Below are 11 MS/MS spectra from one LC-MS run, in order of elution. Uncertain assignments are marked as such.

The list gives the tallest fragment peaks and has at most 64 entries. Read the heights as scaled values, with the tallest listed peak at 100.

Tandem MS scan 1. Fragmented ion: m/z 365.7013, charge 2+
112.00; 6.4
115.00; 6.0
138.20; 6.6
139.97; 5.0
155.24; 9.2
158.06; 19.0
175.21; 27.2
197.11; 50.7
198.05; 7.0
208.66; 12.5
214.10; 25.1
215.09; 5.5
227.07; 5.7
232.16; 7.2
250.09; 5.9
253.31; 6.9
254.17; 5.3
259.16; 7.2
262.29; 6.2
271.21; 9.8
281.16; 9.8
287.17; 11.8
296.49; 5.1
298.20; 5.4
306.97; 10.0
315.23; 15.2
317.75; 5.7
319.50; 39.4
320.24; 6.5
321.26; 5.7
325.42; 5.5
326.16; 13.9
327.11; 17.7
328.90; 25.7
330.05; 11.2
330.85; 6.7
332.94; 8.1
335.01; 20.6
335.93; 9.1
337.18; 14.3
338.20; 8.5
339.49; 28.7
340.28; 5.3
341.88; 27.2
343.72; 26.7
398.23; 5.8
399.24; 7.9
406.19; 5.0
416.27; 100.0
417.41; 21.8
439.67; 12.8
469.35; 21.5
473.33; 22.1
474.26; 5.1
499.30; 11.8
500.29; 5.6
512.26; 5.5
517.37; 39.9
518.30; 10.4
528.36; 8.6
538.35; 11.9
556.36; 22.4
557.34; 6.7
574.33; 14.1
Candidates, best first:
- GRTPGSR [99%]
Molecular formula: C28H51N13O10
Monoisotopic mass: 729.3882 Da
Assignments: 416.27 = y4, 197.11 = b2-17, 517.37 = y5, 175.21 = y1, 214.10 = b2, 556.36 = b6, 417.41 = y4 13C, 469.35 = b5, 315.23 = b3, 208.66 = y4^2+, 538.35 = b6-18, 287.17 = a3, 499.30 = y5-18, 518.30 = y5 13C, 399.24 = y4-17, 557.34 = b6 13C, 262.29 = y2, 398.23 = y4-18, 298.20 = b3-17

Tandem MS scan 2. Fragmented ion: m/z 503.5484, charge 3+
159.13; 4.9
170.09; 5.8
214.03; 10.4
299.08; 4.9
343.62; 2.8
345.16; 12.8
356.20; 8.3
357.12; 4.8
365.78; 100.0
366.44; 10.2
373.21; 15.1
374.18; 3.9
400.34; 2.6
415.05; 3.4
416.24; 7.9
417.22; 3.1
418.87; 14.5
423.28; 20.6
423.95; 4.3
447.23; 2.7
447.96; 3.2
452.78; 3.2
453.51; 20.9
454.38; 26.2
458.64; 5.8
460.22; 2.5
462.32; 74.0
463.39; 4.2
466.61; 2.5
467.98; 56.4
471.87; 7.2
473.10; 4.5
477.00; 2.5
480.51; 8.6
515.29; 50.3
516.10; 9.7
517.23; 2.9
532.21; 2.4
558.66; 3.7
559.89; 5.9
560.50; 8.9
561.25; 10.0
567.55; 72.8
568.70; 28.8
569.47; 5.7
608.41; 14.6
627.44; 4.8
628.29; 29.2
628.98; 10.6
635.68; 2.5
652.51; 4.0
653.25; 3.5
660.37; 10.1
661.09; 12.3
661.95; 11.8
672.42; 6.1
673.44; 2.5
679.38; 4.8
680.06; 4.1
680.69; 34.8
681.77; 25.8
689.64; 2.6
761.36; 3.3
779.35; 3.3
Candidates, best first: unidentified

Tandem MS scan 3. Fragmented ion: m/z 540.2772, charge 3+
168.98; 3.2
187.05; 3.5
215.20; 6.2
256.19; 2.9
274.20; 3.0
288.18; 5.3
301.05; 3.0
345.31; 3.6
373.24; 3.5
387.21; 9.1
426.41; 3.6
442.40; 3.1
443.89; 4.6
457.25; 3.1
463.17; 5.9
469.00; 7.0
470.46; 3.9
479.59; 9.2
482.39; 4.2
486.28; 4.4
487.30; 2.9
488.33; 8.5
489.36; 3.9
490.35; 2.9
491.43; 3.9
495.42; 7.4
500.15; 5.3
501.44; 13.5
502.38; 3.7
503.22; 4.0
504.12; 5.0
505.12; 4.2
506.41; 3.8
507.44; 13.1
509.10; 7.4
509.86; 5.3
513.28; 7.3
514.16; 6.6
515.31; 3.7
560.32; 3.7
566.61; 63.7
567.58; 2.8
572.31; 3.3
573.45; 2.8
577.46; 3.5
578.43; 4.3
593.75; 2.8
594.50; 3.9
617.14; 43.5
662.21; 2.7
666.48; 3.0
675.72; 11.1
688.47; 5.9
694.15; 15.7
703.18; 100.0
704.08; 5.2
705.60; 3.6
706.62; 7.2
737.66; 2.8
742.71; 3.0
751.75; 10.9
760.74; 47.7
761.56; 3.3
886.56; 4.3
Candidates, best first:
- VDD(+57.02)TSSAFITPRPR [40%]
- something else [60%]
Assignments: 703.18 = y12^2+, 566.61 = y10^2+, 760.74 = y13^2+, 617.14 = y11^2+, 694.15 = y12-18^2+, 501.44 = y13-18^3+, 507.44 = y4-18 or y13^3+, 751.75 = y13-18^2+ or y13-17^2+, 479.59 = y8^2+, 387.21 = b3, 488.33 = b4, 215.20 = b2, 886.56 = y7, 662.21 = b6

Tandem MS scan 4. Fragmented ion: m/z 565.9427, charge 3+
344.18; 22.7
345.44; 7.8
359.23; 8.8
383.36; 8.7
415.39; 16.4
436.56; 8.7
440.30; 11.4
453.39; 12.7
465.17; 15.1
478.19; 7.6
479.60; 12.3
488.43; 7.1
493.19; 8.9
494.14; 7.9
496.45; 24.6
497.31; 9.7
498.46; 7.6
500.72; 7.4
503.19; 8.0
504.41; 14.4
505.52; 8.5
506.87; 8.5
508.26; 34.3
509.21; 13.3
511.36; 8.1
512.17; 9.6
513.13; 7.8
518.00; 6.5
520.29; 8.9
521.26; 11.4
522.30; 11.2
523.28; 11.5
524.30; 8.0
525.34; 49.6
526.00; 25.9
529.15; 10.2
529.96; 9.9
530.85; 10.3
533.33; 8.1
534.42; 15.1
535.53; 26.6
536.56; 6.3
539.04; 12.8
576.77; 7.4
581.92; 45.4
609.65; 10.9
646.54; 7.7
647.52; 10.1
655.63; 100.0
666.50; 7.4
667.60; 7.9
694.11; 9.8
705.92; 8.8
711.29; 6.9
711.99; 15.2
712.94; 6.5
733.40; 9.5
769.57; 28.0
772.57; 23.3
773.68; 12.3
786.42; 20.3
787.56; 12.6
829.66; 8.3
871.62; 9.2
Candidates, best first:
- ASDLFLGSM(+15.99)EPSRNR [60%]
- ASDLFLGSMEP(+15.99)SRNR [15%]
- something else [25%]
Assignments, assuming the first: 655.63 = y11^2+, 525.34 = y9^2+, 581.92 = y10^2+, 769.57 = y13^2+, 711.99 = y12^2+, 534.42 = b10^2+ or b5, 453.39 = y7^2+

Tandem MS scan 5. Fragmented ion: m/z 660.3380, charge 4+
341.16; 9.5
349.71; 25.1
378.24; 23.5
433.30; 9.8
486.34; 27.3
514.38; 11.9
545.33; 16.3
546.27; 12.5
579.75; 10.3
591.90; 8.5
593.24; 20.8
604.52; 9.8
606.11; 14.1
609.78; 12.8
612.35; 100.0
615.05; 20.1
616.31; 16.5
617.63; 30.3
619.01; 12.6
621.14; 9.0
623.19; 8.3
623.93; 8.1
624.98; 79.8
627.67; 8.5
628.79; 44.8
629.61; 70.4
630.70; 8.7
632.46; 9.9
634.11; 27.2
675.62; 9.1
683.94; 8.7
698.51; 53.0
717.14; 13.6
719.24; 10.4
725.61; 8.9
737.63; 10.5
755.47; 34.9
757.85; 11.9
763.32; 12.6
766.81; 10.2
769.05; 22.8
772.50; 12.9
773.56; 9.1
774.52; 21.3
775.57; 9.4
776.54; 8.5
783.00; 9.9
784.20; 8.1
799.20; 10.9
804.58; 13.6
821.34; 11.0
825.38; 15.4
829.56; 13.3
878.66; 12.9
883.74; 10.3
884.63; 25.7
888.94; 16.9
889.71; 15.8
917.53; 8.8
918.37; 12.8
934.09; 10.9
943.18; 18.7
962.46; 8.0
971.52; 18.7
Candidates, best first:
- NLIYITC(+57.02)HLKVTP(+15.99)ADQGPDPQNK [45%]
- NLIYITC(+57.02)H(+15.99)LKVTPADQGPDPQNK [20%]
- something else [35%]
Assignments, assuming the first: 698.51 = y6, 628.79 = b16^3+ or b10^2+, 755.47 = y7, 617.63 = b5, 486.34 = y4, 878.66 = b7 or b15^2+, 821.34 = b14^2+, 591.90 = y11^2+

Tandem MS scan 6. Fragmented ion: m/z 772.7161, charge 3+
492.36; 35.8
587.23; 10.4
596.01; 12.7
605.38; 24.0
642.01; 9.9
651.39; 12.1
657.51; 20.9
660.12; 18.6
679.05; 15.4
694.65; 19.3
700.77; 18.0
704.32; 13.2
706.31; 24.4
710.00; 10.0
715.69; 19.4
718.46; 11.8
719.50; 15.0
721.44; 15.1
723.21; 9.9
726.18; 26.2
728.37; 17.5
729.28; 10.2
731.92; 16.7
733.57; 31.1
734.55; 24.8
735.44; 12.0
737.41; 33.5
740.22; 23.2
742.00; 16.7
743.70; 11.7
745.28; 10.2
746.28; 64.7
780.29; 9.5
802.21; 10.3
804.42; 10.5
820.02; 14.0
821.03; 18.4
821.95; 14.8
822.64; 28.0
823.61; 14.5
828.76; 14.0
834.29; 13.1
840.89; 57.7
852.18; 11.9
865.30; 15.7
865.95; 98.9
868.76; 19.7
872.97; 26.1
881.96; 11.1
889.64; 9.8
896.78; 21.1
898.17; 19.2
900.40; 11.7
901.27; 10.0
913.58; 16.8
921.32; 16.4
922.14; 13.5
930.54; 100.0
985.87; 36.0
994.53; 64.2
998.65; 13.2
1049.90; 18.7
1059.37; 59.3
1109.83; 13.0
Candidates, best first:
- VTEQESKPVQMM(+31.99)YQIGLFR [80%]
- VTEQESKPVQM(+31.99)MYQIGLFR [5%]
Assignments, assuming the first: 492.36 = y4, 733.57 = y6, 605.38 = y5, 660.12 = y10^2+, 998.65 = b9, 596.01 = y9^2+, 587.23 = b5

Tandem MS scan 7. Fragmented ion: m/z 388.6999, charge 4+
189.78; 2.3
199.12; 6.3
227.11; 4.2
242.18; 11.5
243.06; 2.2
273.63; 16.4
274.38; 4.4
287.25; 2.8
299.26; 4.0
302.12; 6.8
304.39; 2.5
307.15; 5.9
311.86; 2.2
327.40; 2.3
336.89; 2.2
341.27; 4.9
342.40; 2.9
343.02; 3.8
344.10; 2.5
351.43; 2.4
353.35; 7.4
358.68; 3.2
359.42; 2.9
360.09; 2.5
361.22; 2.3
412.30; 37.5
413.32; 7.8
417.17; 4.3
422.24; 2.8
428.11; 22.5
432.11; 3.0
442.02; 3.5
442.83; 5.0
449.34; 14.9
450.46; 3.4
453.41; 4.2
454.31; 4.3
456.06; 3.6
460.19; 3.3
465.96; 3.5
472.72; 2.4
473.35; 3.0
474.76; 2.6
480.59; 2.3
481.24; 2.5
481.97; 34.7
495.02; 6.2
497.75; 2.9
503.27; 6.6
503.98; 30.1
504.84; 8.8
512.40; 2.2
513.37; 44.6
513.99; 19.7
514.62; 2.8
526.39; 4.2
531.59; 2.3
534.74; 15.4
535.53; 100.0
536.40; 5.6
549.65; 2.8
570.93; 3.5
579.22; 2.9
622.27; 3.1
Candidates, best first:
- LINAADLTLGPAAC(+57.02)K + an aluminium ion in place of three protons (+23.958 Da) (site open) [90%]
Assignments: 535.53 = y10^2+, 412.30 = b4, 503.98 = b10^2+, 273.63 = y5^2+, 449.34 = y4, 242.18 = b5^2+, 413.32 = b4 13C, 307.15 = y2, 341.27 = b3, 227.11 = b2, 450.46 = y4 13C, 622.27 = b6

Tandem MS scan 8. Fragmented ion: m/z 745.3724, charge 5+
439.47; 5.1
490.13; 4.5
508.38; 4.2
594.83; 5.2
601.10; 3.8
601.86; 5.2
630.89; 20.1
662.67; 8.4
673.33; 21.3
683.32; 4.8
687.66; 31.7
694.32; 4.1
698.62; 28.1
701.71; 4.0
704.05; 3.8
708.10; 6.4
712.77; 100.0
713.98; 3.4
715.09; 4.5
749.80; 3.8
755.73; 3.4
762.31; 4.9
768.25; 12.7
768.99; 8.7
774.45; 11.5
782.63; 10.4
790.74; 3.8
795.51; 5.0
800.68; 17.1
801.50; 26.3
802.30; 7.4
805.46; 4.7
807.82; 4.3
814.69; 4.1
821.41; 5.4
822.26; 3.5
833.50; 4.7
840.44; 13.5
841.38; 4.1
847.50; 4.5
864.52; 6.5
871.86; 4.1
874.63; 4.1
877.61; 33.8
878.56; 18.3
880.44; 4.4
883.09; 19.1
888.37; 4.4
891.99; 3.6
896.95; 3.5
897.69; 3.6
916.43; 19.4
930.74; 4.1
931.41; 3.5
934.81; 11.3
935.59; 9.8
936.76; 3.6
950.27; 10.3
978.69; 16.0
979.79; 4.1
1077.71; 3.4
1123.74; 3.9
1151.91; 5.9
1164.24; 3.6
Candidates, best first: unknown

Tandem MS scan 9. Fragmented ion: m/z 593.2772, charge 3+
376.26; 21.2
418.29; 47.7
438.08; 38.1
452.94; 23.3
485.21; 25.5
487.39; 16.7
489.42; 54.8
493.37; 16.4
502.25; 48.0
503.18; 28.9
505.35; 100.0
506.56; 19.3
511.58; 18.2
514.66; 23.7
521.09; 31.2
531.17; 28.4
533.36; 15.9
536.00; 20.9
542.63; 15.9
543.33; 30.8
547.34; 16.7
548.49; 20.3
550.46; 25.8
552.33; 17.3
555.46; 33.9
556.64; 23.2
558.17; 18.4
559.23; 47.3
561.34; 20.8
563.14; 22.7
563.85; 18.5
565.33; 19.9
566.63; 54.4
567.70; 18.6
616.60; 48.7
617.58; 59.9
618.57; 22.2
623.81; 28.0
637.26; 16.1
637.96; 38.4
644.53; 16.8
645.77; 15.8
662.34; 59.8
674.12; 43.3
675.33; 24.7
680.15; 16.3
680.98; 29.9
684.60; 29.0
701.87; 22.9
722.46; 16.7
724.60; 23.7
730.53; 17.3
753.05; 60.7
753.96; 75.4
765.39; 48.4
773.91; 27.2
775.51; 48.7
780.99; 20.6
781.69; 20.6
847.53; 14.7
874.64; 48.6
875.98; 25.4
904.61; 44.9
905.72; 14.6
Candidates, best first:
- C(+57.02)SDEAVLVGD(+57.02)GLSWGR [90%]
Molecular formula: C74H116N22O27S
Monoisotopic mass: 1776.8101 Da
Assignments: 505.35 = y4, 662.34 = b6, 775.51 = b7, 874.64 = b8, 502.25 = y9^2+, 418.29 = y3, 559.23 = y10^2+, 904.61 = y8, 438.08 = b8^2+, 680.98 = b13^2+, 773.91 = b14^2+, 452.94 = y8^2+, 552.33 = b10^2+, 487.39 = y4-18, 847.53 = y7, 905.72 = y8 13C

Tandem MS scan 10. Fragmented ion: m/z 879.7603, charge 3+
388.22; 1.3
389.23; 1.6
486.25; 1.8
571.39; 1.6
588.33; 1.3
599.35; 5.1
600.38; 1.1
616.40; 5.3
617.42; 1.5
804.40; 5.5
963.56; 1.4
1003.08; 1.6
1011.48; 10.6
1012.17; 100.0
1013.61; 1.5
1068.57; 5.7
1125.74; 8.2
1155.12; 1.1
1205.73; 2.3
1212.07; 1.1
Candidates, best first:
- NLC(+57.02)NIPC(+57.02)SALLSSDITASVN(+0.98)C(+57.02)AKK [65%]
- something else [35%]
Assignments: 1012.17 = y19^2+, 1125.74 = y21^2+, 1068.57 = y20^2+, 1205.73 = y22^2+

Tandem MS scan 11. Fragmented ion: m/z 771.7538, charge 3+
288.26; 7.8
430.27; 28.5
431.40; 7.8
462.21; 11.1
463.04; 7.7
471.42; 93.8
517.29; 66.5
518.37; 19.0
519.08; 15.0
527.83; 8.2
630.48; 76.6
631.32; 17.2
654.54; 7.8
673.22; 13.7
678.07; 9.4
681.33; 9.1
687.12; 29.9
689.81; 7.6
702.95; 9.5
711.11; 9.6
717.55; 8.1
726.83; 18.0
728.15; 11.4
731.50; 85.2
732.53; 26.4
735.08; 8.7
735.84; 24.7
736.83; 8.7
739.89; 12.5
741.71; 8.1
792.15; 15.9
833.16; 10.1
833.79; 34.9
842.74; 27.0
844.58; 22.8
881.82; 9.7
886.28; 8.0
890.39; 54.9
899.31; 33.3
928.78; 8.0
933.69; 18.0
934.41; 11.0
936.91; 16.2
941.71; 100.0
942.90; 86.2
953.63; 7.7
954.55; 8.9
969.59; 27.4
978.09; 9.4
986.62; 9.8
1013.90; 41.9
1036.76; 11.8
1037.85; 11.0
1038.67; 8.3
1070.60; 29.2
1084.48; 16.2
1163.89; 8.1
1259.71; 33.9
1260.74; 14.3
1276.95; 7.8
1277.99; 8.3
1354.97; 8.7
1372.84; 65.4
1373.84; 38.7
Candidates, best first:
- ITQVGSLYH(+15.99)EDLPITLSAALR [70%]
- something else [30%]
Assignments: 941.71 = y9, 471.42 = y9^2+ or a5, 731.50 = y7, 630.48 = y6, 517.29 = y5, 1372.84 = b12, 1013.90 = b19^2+, 1373.84 = b12 13C, 833.79 = b15-18^2+, 1259.71 = b11, 899.31 = b16^2+, 687.12 = b12^2+, 430.27 = y4, 842.74 = b15^2+, 732.53 = y7 13C, 735.84 = b13^2+, 844.58 = y8, 518.37 = y5 13C, 933.69 = b17-18^2+, 631.32 = y6 13C, 936.91 = y17^2+, 792.15 = b14^2+, 519.08 = y10-18^2+, 1260.74 = b11 13C, 978.09 = b18^2+, 678.07 = b12-18^2+, 527.83 = y10^2+, 431.40 = y4 13C, 288.26 = y2

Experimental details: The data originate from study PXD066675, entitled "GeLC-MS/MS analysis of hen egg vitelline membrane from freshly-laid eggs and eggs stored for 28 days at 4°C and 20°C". The material is from Gallus gallus. The study asks how the proteome of the hen egg vitelline membrane changes during 28 days of egg storage at 4 °C and at 20 °C. Membranes from freshly laid eggs and from stored eggs were pooled (six pools of four eggs per condition) and analysed by label-free GeLC-MS/MS in technical triplicate. Conditions of this sample: strain: Lohmann Tradition laying hens; material: egg vitelline membrane; time: 28 days storage; treatment: storage at 4 °C. Enzyme: trypsin. For these measurements the instrument was LTQ Orbitrap Velos. Low-resolution MS/MS; allow 0.5 m/z on fragment masses.